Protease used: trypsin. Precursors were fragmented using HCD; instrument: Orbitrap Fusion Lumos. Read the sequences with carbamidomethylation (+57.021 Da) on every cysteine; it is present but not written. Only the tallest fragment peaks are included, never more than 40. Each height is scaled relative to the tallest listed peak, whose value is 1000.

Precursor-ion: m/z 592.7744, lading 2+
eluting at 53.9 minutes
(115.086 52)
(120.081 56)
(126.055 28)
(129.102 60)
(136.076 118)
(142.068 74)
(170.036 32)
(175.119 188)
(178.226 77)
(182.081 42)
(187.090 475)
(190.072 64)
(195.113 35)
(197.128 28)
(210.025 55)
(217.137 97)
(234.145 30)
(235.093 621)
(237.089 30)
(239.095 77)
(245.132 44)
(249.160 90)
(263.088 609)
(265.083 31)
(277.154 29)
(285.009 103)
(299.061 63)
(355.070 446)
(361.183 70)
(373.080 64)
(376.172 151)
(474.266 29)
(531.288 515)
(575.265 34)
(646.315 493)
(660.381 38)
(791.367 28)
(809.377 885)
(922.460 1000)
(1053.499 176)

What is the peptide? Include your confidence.
MMLYDGLADR [99%]

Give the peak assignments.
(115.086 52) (none)
(120.081 56) (none)
(126.055 28) (none)
(129.102 60) (none)
(136.076 118) (Y immonium)
(142.068 74) (none)
(170.036 32) (none)
(175.119 188) (y1)
(178.226 77) (none)
(182.081 42) (none)
(187.090 475) (none)
(190.072 64) (none)
(195.113 35) (none)
(197.128 28) (none)
(210.025 55) (none)
(217.137 97) (int(ML-CO))
(234.145 30) (none)
(235.093 621) (a2)
(237.089 30) (none)
(239.095 77) (none)
(245.132 44) (int(ML))
(249.160 90) (int(LY-CO))
(263.088 609) (b2)
(265.083 31) (none)
(277.154 29) (int(LY))
(285.009 103) (none)
(299.061 63) (none)
(355.070 446) (none)
(361.183 70) (y3)
(373.080 64) (none)
(376.172 151) (b3)
(474.266 29) (y4)
(531.288 515) (y5)
(575.265 34) (none)
(646.315 493) (y6)
(660.381 38) (none)
(791.367 28) (y7-H2O)
(809.377 885) (y7)
(922.460 1000) (y8)
(1053.499 176) (y9)

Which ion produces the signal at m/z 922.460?
Identity of m/z 922.460: y8 - the last 8 residues (LYDGLADR), charge 1+.